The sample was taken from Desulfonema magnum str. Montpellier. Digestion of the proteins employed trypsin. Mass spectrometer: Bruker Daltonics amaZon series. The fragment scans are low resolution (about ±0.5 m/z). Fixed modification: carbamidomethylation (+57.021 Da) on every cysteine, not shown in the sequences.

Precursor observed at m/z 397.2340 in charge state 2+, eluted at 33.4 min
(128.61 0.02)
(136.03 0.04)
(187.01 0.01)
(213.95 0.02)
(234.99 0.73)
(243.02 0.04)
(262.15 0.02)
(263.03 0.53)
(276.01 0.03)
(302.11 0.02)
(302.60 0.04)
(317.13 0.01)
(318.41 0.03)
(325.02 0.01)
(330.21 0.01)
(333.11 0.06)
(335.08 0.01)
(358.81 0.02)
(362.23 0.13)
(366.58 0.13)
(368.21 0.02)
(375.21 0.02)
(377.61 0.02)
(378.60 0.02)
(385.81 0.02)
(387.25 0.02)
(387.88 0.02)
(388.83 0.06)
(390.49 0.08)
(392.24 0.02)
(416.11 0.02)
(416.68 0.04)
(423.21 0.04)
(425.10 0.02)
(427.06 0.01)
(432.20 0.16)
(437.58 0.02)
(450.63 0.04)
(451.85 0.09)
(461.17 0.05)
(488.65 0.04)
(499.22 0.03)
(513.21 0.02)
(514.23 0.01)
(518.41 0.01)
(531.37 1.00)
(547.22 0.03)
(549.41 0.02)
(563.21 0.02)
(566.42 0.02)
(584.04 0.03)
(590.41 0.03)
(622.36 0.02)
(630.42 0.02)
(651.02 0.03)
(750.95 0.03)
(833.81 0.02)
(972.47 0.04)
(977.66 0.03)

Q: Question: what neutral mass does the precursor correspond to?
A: Multiplying (m/z − 1.00728) by 2 gives a neutral mass of 792.453 Da.

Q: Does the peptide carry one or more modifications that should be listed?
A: No, none.

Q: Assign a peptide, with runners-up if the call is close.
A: YVVVGEK
Chance of being right: 99%

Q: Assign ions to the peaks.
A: y5 (531.37) | a2 (234.99) | b2 (263.03) | y4 (432.20) | b3 (362.23) | y3 (333.11) | b4 (461.17) | y2 (276.01) | y5-18 (513.21) | y6 (630.42)